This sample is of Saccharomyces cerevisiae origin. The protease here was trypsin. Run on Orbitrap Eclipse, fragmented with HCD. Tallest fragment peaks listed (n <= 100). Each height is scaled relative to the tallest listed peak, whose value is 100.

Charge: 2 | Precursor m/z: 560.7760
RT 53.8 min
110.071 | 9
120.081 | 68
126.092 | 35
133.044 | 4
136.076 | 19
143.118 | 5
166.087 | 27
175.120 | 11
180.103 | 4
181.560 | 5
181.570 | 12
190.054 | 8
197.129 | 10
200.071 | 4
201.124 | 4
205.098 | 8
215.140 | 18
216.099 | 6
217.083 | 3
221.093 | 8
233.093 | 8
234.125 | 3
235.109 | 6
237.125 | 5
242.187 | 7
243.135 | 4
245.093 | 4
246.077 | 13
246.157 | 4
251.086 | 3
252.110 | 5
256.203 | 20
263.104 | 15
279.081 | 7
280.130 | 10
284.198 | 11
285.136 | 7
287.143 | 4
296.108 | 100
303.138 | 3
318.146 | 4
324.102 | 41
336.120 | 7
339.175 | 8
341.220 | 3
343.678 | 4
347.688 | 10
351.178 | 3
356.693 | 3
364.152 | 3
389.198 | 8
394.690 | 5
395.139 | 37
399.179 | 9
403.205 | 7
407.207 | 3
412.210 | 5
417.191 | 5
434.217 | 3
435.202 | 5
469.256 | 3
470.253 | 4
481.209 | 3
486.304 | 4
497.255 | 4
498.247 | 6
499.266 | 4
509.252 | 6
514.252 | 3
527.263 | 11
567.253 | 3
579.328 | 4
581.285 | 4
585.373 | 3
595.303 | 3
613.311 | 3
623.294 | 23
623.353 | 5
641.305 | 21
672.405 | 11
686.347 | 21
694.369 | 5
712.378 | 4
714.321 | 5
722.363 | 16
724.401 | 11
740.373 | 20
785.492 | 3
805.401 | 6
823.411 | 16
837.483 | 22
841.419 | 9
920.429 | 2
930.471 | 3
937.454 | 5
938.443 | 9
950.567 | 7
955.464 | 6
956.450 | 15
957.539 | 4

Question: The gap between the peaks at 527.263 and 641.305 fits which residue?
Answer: The gap equals 114.042 and corresponds to asparagine (N), which has a residue mass of 114.043.

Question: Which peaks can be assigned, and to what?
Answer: y(1)+ +F = 166.087, y(2)+ +N = 280.130, b(2)+ +EI = 243.135, b(4)+ +FH = 527.263, b(5)+ +N = 641.305, b(6)+ +V = 740.373, b(7)+ +T = 841.419, b(8)+ +N = 955.464, y(2)-NH3+ = 263.104, y(3)-NH3+ = 364.152, y(6)-NH3+ = 714.321, b(4)-H2O+ = 509.252, b(5)-H2O+ = 623.294, b(6)-H2O+ = 722.363, b(7)-H2O+ = 823.411, b(7)-H2O++ = 412.210, b(8)-H2O+ = 937.454, b(8)-NH3+ = 938.443, a(2)+ = 215.140, a(4)+ = 499.266, a(5)+ = 613.311, a(6)+ = 712.378, internal HNV = 351.178, internal FHN = 399.179, internal FHNV = 498.247, immonium H = 110.071, immonium F = 120.081

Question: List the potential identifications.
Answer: EIFHNVTNF [99%]

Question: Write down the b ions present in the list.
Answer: b2, b4, b5, b6, b7 and b8.